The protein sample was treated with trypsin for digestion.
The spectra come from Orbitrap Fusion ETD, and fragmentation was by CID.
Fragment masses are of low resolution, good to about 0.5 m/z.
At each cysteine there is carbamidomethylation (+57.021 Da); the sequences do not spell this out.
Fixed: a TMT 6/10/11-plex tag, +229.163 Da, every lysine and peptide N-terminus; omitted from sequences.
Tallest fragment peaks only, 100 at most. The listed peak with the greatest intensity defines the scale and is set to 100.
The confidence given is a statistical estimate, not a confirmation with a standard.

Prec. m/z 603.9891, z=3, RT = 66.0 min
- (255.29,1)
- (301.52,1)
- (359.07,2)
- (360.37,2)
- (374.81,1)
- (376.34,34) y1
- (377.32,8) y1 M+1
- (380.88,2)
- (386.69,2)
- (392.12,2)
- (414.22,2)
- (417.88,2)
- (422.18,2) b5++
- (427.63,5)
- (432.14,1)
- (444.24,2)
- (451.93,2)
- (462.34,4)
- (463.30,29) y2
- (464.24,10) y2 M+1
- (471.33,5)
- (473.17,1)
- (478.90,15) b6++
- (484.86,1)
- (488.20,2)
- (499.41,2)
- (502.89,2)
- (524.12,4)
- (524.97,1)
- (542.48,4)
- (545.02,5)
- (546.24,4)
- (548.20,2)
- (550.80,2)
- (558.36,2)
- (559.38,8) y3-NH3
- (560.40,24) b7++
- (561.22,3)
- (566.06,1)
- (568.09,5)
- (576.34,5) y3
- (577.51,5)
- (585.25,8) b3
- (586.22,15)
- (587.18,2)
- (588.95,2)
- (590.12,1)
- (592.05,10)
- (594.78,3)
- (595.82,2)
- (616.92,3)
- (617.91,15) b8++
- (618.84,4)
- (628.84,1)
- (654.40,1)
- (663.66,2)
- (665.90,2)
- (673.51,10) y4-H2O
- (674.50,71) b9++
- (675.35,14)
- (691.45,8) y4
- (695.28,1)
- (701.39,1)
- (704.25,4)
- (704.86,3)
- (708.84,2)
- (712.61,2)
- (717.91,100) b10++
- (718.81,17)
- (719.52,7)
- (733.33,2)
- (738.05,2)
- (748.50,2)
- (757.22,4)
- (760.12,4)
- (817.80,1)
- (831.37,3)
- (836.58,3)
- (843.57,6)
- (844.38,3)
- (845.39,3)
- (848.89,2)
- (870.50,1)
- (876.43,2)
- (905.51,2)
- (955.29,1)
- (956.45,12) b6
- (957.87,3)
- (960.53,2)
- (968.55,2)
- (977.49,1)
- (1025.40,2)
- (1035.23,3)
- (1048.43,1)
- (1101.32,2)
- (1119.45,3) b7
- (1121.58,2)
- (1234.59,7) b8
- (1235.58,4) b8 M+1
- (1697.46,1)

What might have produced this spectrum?
EPEEELYDLSK - 0.99

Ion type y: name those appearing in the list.
y1, y2, y3 and y4.